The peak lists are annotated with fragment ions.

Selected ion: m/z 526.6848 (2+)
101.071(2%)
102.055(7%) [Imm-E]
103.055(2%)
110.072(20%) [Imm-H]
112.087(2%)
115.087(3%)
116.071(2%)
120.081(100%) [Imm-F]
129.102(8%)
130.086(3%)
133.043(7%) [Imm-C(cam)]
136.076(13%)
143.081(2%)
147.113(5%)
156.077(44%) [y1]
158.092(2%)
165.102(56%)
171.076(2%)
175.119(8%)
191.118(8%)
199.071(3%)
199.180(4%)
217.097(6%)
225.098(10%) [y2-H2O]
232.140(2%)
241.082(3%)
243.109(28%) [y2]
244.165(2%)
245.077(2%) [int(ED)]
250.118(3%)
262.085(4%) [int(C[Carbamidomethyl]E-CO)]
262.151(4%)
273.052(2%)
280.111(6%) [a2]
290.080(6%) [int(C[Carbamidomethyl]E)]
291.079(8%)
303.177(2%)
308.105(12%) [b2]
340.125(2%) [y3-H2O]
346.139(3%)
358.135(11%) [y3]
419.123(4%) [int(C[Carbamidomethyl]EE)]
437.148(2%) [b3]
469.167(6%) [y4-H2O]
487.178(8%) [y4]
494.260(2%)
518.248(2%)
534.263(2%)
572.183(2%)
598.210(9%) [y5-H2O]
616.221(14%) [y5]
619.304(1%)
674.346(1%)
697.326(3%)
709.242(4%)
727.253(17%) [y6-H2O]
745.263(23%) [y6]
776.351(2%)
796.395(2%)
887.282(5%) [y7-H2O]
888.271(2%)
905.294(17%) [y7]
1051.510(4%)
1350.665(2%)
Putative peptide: FC[Carbamidomethyl]EEEDSH
Certainty: near certain, 99%
Competing matches: -
PTMs: carbamidomethylation on C2
Chemical formula: C42H57N11O19S
Calculated monoisotopic mass: 1051.3553 Da
Bonds covered: 7 of 7
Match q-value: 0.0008
Order not shown by the fragments: none

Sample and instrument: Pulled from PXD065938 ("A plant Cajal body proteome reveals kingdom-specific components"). The sample under study is from Nicotiana benthamiana. The sample: material: leaf; extract: streptavidin-enriched biotinylated proteins; treatment: biotin labelling; method: Q Exactive HF, top7; pooled peak list. Enzyme: trypsin. The peak lists were processed by MaxQuant, which moves fragments of known charge to their 1+ m/z.